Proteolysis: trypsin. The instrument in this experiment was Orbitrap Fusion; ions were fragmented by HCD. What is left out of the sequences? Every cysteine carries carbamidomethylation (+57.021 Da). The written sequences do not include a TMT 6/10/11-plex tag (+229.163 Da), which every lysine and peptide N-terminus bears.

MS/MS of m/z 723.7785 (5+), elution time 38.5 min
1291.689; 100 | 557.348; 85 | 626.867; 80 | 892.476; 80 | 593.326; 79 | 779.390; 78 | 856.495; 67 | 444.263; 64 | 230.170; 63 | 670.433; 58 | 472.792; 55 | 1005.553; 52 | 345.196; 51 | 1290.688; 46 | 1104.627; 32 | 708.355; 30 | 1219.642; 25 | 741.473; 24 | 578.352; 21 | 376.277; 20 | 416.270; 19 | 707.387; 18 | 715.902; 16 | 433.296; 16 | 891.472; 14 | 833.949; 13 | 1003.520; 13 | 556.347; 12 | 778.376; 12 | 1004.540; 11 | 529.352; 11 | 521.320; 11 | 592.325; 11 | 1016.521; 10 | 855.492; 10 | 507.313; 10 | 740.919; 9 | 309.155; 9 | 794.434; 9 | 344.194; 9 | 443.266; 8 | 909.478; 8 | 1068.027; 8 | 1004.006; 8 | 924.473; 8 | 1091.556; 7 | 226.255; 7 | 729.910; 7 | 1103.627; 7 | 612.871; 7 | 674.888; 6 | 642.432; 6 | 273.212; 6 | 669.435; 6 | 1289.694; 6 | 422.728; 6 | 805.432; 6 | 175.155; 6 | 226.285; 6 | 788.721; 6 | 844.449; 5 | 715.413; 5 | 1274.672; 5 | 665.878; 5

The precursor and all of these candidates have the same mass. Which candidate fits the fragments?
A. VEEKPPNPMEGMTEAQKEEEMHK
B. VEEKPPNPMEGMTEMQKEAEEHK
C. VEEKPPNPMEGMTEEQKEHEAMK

Answer: C
Matched b and y ion counts: 11 for A, 11 for B and 20 for C.

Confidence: firm, 99%
Labelled peaks: 626.87: b(7)++, 444.26: y(7)+++, 230.17: intact tag, 472.79: b(4)++, 345.20: y(4)-H2O++, 578.35: y(3)+, 376.28: y(1)+, 707.39: y(4)+, 833.95: b(11)++, 1003.52: y(13)++, 521.32: b(5)++, 507.31: y(2)+, 740.92: b(9)++, 309.16: int PPN, 794.43: y(9)++, 909.48: y(11)++, 1068.03: y(14)++, 924.47: b(18)+++, 729.91: y(8)++, 422.73: y(5)++, 805.43: b(10)++, 844.45: y(5)+, 665.88: y(7)++